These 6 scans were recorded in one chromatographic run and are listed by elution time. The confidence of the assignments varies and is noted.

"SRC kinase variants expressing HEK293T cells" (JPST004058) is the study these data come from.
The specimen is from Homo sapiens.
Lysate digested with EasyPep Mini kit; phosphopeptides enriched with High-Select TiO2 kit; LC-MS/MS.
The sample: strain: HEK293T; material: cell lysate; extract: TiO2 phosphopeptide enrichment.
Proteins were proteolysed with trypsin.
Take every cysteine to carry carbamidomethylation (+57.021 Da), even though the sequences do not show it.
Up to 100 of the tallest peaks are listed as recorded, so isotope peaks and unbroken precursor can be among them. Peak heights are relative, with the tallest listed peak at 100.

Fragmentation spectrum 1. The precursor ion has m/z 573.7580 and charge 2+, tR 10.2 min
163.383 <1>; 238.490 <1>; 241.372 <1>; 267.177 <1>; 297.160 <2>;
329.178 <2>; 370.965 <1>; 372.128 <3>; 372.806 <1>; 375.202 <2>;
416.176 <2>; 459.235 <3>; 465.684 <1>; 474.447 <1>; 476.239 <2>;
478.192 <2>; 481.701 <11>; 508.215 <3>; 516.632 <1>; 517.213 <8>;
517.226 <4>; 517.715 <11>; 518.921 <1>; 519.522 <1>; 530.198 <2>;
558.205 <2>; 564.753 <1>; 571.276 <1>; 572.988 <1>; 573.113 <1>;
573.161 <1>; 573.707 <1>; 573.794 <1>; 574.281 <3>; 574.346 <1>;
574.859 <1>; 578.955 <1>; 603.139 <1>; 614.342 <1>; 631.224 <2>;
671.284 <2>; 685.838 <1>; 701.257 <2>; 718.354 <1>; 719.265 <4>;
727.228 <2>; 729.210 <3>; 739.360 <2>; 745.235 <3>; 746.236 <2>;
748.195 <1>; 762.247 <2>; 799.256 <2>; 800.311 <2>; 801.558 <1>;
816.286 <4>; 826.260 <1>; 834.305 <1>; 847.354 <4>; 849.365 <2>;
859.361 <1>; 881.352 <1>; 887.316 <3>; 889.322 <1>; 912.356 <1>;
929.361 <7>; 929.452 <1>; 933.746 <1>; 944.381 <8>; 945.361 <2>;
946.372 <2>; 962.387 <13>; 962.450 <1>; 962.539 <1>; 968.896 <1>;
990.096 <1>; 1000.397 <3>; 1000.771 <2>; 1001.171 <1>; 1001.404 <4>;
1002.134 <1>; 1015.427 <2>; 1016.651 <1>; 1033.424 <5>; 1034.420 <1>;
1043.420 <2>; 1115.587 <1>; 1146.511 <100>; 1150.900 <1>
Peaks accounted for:
ion	m/z
y4	476.239
y5	719.265
y6	847.354
y7	962.387
y7^2	481.701
y8	1033.424
y8^2	517.213
b5	671.284
b6	800.311
b7	929.361
b8	1000.397
y3-18	329.178
y5-18	701.257
y7-18	944.381
y7-17	945.361
y8-18	1015.427
y8-18^2	508.215
b7-17	912.356
p-18^2	564.753
p	1146.511
internal-Y(ph)EEA	573.161
y7-17 M+1	946.372
b8 M+1	1001.404
y8 M+1	1034.420
Candidate sequences:
1. LADKY(ph)EEAK (0.99)
Modifications: phosphorylation on Y5
Matched intensity: 67%

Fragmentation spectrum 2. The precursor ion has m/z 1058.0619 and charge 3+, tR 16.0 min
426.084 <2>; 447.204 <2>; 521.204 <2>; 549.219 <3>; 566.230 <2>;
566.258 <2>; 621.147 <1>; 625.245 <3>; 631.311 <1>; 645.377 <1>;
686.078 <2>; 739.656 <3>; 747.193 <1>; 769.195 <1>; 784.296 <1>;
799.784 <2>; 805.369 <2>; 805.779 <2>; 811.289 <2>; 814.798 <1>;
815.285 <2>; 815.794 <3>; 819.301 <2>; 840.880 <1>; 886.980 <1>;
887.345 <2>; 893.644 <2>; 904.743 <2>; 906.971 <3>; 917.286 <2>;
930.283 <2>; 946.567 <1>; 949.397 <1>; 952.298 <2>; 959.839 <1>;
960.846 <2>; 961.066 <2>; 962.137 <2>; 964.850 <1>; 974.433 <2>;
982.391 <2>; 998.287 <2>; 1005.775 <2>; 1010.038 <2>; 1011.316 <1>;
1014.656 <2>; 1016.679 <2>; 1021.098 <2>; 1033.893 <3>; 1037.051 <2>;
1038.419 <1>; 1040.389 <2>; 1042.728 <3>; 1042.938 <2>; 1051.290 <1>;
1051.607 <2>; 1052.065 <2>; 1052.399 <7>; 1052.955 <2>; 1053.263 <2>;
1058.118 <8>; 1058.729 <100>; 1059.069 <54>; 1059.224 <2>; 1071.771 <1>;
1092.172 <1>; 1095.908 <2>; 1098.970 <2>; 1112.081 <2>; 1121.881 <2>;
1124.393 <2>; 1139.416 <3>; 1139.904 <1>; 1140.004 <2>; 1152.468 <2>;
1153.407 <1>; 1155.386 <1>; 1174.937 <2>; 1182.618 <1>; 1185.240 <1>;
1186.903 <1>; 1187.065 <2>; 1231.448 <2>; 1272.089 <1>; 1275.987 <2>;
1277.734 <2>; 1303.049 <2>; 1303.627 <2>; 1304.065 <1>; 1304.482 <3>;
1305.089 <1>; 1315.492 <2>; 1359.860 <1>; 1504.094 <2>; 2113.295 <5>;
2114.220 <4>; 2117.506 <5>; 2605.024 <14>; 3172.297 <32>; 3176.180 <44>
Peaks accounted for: no assignments
Candidate sequences: not identified

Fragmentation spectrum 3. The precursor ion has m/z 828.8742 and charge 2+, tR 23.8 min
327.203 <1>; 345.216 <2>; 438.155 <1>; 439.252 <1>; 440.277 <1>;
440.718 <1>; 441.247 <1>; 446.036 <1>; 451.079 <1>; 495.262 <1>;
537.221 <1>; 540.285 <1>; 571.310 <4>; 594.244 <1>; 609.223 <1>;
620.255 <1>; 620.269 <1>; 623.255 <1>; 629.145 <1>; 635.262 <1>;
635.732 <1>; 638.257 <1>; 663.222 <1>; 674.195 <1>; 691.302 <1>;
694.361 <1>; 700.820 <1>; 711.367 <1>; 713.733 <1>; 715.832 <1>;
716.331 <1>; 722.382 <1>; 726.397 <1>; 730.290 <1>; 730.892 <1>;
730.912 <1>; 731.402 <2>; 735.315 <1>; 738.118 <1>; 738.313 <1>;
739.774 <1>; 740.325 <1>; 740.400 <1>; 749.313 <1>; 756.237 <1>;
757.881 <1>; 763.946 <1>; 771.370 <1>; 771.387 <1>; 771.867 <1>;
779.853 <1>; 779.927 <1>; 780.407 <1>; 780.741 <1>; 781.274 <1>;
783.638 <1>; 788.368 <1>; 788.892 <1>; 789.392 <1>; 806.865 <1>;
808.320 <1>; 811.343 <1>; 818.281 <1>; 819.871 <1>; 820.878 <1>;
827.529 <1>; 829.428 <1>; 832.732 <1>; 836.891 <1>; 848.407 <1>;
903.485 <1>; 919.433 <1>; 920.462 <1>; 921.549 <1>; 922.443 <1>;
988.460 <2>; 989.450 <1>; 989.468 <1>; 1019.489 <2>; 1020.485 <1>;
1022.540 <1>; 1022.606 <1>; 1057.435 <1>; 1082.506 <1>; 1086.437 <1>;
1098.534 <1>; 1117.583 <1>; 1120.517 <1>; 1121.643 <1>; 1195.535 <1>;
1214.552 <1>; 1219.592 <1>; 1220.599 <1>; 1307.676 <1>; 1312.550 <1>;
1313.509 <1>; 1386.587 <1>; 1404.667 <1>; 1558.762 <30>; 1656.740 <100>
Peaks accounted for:
ion	m/z
y3	345.216
y5	571.310
y6	738.313
y8	922.443
y9	1019.489
y11	1219.592
b3	438.155
b4	537.221
b7	848.407
b9	1086.437
b11	1312.550
y3-18	327.203
y7-98	711.367
y11-98	1121.643
b5-18	620.255
b9-98	988.460
b11-98	1214.552
p-18^2	819.871
b9-98 M+1	989.468
y9 M+1	1020.485
y11 M+1	1220.599
Candidate sequences:
1. RNS(ph)VTPLAS(ph)PEPTK (0.80)
2. RNSVT(ph)PLAS(ph)PEPTK (0.10)

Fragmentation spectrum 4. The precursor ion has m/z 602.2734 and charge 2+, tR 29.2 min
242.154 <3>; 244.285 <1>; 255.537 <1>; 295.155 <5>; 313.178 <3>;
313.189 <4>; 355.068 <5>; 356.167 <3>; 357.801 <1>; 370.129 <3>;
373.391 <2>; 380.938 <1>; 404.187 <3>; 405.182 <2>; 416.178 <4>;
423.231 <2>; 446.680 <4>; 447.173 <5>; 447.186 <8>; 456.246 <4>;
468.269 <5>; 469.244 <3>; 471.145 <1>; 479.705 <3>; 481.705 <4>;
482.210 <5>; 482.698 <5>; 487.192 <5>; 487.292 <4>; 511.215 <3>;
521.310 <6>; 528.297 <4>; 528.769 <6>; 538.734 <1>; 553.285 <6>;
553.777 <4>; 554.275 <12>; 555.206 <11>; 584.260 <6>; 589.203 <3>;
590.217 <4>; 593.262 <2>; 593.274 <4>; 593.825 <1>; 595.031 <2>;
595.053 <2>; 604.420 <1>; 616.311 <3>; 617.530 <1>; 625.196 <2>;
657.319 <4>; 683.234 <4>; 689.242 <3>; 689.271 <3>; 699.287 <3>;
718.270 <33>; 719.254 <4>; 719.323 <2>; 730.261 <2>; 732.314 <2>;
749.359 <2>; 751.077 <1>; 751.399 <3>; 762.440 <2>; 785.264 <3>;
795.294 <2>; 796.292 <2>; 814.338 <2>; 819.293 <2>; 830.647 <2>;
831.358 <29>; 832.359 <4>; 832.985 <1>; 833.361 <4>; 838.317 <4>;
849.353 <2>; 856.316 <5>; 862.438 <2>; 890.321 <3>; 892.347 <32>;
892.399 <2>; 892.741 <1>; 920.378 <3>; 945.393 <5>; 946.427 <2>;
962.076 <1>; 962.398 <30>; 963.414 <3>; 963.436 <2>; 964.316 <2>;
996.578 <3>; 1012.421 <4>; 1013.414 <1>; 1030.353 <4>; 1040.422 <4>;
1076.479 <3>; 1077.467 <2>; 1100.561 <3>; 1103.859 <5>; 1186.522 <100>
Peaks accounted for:
ion	m/z
y3	555.206
y4	718.270
y5	831.358
y5^2	416.178
y6	962.398
y6^2	481.705
b2	242.154
y2-17	295.155
y5-17	814.338
b3-17	356.167
b4-18	468.269
b4-17	469.244
b7-17	1012.421
p-98^2	553.285
p-18^2	593.262
y5 M+1	832.359
Candidate sequences:
1. QLMLYY(ph)HR (0.95)
Modifications: phosphorylation on Y6
Matched intensity: 28%

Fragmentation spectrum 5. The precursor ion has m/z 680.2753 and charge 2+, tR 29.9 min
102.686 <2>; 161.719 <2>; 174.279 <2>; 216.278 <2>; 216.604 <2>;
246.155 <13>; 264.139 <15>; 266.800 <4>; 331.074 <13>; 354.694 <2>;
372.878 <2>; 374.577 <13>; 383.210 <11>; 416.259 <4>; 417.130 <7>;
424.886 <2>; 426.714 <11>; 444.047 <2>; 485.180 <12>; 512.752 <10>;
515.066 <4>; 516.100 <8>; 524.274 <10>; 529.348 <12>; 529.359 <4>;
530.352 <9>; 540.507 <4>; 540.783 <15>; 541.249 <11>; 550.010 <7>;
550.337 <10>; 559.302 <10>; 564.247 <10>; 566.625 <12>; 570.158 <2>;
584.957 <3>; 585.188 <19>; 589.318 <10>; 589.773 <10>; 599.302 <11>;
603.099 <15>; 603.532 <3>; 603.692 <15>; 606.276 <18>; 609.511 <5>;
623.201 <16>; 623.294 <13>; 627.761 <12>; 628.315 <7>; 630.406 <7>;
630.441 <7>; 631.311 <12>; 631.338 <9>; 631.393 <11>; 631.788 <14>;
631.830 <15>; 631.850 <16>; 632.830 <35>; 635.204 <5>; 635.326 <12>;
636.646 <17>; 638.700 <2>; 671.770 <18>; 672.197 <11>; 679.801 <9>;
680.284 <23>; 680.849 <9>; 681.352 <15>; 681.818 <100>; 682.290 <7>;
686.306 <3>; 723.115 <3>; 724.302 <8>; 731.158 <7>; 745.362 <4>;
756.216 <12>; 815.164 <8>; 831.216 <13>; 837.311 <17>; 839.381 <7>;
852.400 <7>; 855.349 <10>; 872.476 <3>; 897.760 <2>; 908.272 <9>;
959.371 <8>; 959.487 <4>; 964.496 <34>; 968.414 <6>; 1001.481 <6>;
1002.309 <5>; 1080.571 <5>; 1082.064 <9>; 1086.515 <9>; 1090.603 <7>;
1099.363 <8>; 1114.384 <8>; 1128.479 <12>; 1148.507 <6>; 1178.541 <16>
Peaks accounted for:
ion	m/z
y2	246.155
y4	416.259
y5	529.348
y8	1001.481
b5	831.216
b8	1114.384
a2	331.074
p-17^2	671.770
y5 M+1	530.352
Candidate sequences:
1. DY(ph)Y(ph)QTLGLAR (0.55)
2. DY(ph)YQT(ph)LGLAR (0.35)

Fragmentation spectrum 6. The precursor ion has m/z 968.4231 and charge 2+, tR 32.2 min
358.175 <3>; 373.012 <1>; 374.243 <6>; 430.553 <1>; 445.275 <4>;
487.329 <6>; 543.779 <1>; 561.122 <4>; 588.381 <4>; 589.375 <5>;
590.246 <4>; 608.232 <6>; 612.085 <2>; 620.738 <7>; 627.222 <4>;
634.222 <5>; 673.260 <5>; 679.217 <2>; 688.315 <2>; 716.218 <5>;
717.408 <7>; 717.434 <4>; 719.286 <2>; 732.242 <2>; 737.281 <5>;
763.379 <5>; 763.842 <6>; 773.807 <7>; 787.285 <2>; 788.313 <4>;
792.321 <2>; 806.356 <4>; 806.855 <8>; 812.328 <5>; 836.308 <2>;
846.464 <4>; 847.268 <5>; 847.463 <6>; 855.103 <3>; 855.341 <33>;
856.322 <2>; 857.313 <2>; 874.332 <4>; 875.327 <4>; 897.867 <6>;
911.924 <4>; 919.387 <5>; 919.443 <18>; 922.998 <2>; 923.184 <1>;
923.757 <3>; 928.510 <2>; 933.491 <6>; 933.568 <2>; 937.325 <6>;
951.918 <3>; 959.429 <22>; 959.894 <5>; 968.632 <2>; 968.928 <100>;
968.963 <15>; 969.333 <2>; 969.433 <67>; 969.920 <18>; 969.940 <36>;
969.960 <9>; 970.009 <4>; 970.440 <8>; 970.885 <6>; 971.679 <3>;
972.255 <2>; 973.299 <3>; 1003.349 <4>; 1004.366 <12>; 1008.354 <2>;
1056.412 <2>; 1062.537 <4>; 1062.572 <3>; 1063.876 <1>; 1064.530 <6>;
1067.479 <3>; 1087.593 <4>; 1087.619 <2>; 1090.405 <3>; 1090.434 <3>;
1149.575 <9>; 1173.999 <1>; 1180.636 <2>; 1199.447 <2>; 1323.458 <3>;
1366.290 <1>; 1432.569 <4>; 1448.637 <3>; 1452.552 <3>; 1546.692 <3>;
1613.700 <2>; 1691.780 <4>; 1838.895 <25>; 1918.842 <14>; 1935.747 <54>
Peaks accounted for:
ion	m/z
y3	374.243
y4	487.329
y5	588.381
y6	717.408
y7	846.464
y8	933.491
y9	1062.537
y10	1149.575
y13^2	773.807
y14^2	855.341
b6	787.285
b7	874.332
b8	1003.349
b9	1090.405
y13-98	1448.637
y14-98^2	806.356
b7-18	856.322
b15-98	1691.780
p-98^2	919.443
p-18^2	959.429
internal-YDS(ph)D	561.122
b7 M+1	875.327
Candidate sequences:
1. IIYDS(ph)DSESEETLQVK (0.90)
2. IIY(ph)DSDSESEETLQVK (0.10)
Modifications: phosphorylation on S5
Matched intensity: 21%